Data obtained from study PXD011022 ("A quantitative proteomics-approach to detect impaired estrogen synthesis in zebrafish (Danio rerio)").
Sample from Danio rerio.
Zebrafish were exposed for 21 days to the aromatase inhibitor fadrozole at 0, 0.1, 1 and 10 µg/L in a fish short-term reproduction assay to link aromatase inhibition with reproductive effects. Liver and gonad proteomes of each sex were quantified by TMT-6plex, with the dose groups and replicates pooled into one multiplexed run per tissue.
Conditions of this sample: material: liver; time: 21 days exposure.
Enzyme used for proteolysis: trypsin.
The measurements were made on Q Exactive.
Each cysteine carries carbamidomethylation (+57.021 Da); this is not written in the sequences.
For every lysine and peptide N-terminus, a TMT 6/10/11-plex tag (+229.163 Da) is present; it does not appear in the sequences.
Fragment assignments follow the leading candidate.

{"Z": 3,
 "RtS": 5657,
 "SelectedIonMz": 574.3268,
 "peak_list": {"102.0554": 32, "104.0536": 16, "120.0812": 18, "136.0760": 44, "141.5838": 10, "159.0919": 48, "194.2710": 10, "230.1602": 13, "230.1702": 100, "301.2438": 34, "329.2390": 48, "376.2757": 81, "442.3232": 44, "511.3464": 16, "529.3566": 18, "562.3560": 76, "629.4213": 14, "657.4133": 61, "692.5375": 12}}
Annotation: 376.2757 -> y1 +K; 562.3560 -> y2 +W; 329.2390 -> b1 +V; 442.3232 -> b2 +I; 529.3566 -> b3 +S; 657.4133 -> b4 +Q; 511.3464 -> b3-H2O; 301.2438 -> a1; 629.4213 -> a4; 102.0554 -> E immonium; 104.0536 -> M immonium; 159.0919 -> W immonium; 230.1702 -> cleaved tag
Best match: VISQMEEIWK (prob. 99%)
Mods: only the fixed ones
Chemical formula: C73[13C]8H131N15[15N]2O21S
Precursor error: -2.9 ppm
Explained intensity: 85%
Source protein: Uncharacterized protein si:ch211-14a17.10 isoform X1 (si:ch211-14a17.10, A0AC58HQF3)
Protein's organism: Danio rerio
Precursor neutral mass: 1719.959 Da
Stretches of unproven order: M5-I8